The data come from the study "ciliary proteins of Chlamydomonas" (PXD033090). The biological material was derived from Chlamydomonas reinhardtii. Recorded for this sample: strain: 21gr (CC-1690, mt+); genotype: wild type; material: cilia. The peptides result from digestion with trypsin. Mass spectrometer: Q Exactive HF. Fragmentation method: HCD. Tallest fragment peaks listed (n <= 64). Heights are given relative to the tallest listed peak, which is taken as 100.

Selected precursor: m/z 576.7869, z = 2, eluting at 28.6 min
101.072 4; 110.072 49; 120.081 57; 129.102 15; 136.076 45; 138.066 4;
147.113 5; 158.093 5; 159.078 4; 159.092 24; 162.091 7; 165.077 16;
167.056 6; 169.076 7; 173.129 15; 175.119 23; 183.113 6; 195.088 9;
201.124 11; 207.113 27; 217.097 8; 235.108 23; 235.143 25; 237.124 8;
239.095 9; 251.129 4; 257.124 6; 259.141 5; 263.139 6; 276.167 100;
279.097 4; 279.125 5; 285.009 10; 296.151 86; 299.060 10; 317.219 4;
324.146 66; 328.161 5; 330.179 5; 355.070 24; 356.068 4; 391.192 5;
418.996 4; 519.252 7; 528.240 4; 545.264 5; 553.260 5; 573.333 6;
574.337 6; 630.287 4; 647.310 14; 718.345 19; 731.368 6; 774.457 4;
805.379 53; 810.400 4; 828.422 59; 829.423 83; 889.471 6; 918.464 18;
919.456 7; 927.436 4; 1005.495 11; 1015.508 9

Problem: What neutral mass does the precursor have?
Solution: In daltons, 1151.559, from (m/z − 1.00728) × 2.

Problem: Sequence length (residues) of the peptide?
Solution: Number of residues: 10.

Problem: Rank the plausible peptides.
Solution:
* FSLSAQQDTR 99%

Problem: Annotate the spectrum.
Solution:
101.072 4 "Q immonium"; 110.072 49 "n/a"; 120.081 57 "F immonium"; 129.102 15 "n/a"; 136.076 45 "n/a"; 138.066 4 "n/a";
147.113 5 "n/a"; 158.093 5 "y1-NH3"; 159.078 4 "n/a"; 159.092 24 "n/a"; 162.091 7 "n/a"; 165.077 16 "n/a";
167.056 6 "n/a"; 169.076 7 "n/a"; 173.129 15 "n/a"; 175.119 23 "y1"; 183.113 6 "n/a"; 195.088 9 "n/a";
201.124 11 "n/a"; 207.113 27 "a2"; 217.097 8 "b2-H2O"; 235.108 23 "b2"; 235.143 25 "n/a"; 237.124 8 "n/a";
239.095 9 "n/a"; 251.129 4 "n/a"; 257.124 6 "n/a"; 259.141 5 "y2-NH3"; 263.139 6 "n/a"; 276.167 100 "y2";
279.097 4 "n/a"; 279.125 5 "n/a"; 285.009 10 "n/a"; 296.151 86 "n/a"; 299.060 10 "n/a"; 317.219 4 "n/a";
324.146 66 "n/a"; 328.161 5 "int. AQQ"; 330.179 5 "b3-H2O"; 355.070 24 "n/a"; 356.068 4 "n/a"; 391.192 5 "y3";
418.996 4 "n/a"; 519.252 7 "y4"; 528.240 4 "n/a"; 545.264 5 "n/a"; 553.260 5 "n/a"; 573.333 6 "n/a";
574.337 6 "n/a"; 630.287 4 "y5-NH3"; 647.310 14 "y5"; 718.345 19 "y6"; 731.368 6 "n/a"; 774.457 4 "n/a";
805.379 53 "y7"; 810.400 4 "n/a"; 828.422 59 "n/a"; 829.423 83 "n/a"; 889.471 6 "n/a"; 918.464 18 "y8";
919.456 7 "n/a"; 927.436 4 "n/a"; 1005.495 11 "y9"; 1015.508 9 "n/a"